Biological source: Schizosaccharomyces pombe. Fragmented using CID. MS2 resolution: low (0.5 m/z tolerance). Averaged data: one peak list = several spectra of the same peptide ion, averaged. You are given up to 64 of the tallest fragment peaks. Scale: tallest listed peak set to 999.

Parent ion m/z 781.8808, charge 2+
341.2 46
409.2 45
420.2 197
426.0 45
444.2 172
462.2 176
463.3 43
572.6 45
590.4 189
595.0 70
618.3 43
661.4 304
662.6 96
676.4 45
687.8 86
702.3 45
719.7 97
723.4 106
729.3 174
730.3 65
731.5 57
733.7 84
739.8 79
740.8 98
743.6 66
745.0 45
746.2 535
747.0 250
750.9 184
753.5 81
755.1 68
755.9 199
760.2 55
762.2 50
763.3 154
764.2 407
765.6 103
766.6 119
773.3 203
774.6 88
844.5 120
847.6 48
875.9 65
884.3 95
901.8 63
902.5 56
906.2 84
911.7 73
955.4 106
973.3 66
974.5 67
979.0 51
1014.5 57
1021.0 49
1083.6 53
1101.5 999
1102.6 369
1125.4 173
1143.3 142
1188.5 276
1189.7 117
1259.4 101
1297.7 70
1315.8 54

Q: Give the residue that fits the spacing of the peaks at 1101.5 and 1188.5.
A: A difference of 87.0 is observed; it matches serine (S), residue mass 87.0.

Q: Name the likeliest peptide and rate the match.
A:
* SDTASPETIAGLGDTK (confidence 99%)

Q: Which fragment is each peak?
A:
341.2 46 ?
409.2 45 ?
420.2 197 y4
426.0 45 ?
444.2 172 b5-H2O
462.2 176 b5
463.3 43 b5+i
572.6 45 ?
590.4 189 y6
595.0 70 y12^2
618.3 43 ?
661.4 304 y7
662.6 96 y7+i
676.4 45 ?
687.8 86 ?
702.3 45 ?
719.7 97 ?
723.4 106 ?
729.3 174 ?
730.3 65 ?
731.5 57 ?
733.7 84 ?
739.8 79 ?
740.8 98 ?
743.6 66 ?
745.0 45 ?
746.2 535 ?
747.0 250 ?
750.9 184 ?
753.5 81 ?
755.1 68 ?
755.9 199 ?
760.2 55 ?
762.2 50 ?
763.3 154 ?
764.2 407 ?
765.6 103 ?
766.6 119 ?
773.3 203 ?
774.6 88 y8
844.5 120 ?
847.6 48 ?
875.9 65 ?
884.3 95 b9-H2O
901.8 63 ?
902.5 56 b9
906.2 84 ?
911.7 73 ?
955.4 106 b10-H2O
973.3 66 b10
974.5 67 ?
979.0 51 ?
1014.5 57 ?
1021.0 49 ?
1083.6 53 y11-H2O
1101.5 999 y11
1102.6 369 y11+i
1125.4 173 b12-H2O
1143.3 142 b12
1188.5 276 y12
1189.7 117 y12+i
1259.4 101 y13
1297.7 70 b14-H2O
1315.8 54 ?

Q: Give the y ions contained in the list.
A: y4, y6, y7, y8, y11, y12 and y13.

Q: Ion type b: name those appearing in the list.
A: b5, b9, b10 and b12.

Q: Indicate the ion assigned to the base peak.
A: Ion: y11. m/z: 1101.5. Corresponds to the last 11 residues (PETIAGLGDTK), charge 1+.

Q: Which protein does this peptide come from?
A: Uncharacterized protein C1739.01 (SPCC1739.01, O74463), residues 495 to 510.